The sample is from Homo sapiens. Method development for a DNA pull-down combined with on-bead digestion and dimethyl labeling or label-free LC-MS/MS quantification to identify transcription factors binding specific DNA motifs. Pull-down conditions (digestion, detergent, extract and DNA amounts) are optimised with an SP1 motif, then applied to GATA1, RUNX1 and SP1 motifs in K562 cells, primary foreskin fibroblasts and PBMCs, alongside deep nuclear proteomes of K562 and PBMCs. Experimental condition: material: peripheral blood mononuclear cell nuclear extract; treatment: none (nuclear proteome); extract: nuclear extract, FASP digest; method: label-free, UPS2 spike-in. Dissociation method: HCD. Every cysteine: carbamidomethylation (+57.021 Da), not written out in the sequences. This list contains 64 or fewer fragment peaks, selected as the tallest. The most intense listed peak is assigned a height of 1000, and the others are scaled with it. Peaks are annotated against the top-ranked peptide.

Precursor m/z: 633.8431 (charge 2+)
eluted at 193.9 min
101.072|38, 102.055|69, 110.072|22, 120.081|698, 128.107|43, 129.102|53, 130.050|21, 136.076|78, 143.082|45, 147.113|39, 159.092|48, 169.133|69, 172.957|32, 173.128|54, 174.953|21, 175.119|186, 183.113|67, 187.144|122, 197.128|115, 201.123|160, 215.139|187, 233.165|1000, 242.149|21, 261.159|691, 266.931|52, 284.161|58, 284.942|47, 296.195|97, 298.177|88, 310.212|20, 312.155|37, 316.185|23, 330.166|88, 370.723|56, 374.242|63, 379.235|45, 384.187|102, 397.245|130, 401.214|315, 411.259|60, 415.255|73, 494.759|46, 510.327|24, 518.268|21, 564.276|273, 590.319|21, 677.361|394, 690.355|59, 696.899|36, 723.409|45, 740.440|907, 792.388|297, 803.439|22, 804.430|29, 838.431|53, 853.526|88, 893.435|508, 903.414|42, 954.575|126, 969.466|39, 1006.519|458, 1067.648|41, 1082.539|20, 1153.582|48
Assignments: 233.165 is a2 | 120.081 is immonium F | 261.159 is b2 | 893.435 is y7 | 1006.519 is y8 | 677.361 is y5 | 401.214 is y3 | 792.388 is y6 | 564.276 is y4 | 215.139 is internal LT | 175.119 is y1 | 187.144 is internal LT-CO | 197.128 is internal LT-H2O | 384.187 is y3-NH3 | 330.166 is internal LTD | 136.076 is immonium Y | 102.055 is immonium E | 374.242 is b3 | 1153.582 is y9 | 494.759 is y8-H2O++ | 312.155 is internal LTD-H2O | 590.319 is b5
Suggested sequence: LFLTDLYPER [99%]
Theoretical neutral mass: 1265.6656 Da | Mass error: +4.8 ppm | Cleavages seen: 8 of 9 | Protein match: Septin-2 (SEPTIN2, Q15019) | Position in protein: 57-66 | Taxon: Homo sapiens | Neutral mass: 1265.672 Da